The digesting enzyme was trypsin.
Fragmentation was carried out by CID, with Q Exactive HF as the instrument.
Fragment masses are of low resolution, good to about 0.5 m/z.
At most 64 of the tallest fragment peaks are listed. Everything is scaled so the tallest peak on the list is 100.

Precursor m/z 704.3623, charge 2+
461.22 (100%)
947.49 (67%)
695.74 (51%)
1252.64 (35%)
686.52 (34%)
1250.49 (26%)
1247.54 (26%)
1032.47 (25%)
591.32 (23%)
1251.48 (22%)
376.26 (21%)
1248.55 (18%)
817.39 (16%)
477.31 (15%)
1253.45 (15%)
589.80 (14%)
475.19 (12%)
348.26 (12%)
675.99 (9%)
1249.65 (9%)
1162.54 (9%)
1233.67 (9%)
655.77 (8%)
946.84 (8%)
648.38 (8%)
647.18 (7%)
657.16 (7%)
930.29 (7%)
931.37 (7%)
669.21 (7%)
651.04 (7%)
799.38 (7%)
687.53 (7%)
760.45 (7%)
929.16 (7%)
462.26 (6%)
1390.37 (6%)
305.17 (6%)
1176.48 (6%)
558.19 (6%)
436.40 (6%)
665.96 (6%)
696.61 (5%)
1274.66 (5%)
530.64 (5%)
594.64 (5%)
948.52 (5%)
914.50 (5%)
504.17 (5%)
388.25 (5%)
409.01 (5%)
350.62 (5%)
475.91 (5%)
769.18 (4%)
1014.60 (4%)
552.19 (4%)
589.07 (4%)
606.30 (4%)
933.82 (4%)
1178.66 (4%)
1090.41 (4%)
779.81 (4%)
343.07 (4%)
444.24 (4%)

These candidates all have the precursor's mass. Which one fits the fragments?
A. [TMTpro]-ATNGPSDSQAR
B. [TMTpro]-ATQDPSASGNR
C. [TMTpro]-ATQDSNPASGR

[TMTpro]-ATNGPSDSQAR, candidate A.

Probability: 0.99
What each peak is: 461.22 y4 | 947.49 b7 | 695.74 prec-H2O++ | 1032.47 y10 | 591.32 b3 | 376.26 b1 | 817.39 y8 | 477.31 b2 | 348.26 a1 | 1162.54 b9 | 1233.67 b10 | 648.38 b4 | 799.38 y8-H2O | 760.45 y7 | 462.26 y4 isotope | 558.19 y5-H2O | 948.52 b7 isotope | 914.50 y9-NH3 | 444.24 y4-NH3